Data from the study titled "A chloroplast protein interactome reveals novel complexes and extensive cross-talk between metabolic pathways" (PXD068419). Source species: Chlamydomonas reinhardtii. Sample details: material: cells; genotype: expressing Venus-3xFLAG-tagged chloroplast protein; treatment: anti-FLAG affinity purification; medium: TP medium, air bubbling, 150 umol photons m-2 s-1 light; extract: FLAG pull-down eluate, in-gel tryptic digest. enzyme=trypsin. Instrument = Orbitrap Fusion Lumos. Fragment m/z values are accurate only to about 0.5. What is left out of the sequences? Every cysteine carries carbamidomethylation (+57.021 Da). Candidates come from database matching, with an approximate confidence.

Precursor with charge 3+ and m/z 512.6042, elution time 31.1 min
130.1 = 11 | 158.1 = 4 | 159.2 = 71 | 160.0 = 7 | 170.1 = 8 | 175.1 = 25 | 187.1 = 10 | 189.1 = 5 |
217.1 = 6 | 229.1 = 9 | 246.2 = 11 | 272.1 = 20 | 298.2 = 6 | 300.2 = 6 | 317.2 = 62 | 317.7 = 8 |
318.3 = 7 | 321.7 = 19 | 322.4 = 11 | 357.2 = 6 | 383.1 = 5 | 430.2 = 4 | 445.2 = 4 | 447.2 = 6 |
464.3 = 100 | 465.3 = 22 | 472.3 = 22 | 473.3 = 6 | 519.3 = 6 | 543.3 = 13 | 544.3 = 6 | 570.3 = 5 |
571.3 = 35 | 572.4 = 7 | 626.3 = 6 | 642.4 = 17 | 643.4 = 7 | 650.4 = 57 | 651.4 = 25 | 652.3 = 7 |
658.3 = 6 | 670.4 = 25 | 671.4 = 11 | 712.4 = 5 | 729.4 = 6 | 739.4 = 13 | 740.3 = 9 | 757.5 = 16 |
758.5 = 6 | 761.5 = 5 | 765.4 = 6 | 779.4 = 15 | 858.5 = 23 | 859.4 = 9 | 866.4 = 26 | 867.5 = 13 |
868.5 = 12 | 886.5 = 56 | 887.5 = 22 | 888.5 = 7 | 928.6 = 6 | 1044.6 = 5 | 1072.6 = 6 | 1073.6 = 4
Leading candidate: LSRDVVSEWFAAR (prob. 0.99)
PTMs: none
Monoisotopic mass: 1534.7892 Da
Explained intensity: 71%
Bond coverage: 10 of 12
Organism: Chlamydomonas reinhardtii
Measured neutral mass: 1534.791 Da
Annotated peaks:
- y1-NH3, 158.1
- W immonium, 159.2
- y1, 175.1
- y2-NH3, 229.1
- y2, 246.2
- y3-NH3, 300.2
- y3, 317.2
- b3, 357.2
- y4-NH3, 447.2
- y4, 464.3
- y4 isotope, 465.3
- b4, 472.3
- b4 isotope, 473.3
- a5, 543.3
- b5, 571.3
- b5 isotope, 572.4
- y5, 650.4
- y5 isotope, 651.4
- b6, 670.4
- b6 isotope, 671.4
- b7-H2O, 739.4
- b7, 757.5
- b7 isotope, 758.5
- y6, 779.4
- y7, 866.4
- y7 isotope, 867.5
- b8, 886.5
- b8 isotope, 887.5
- b9, 1072.6
- b9 isotope, 1073.6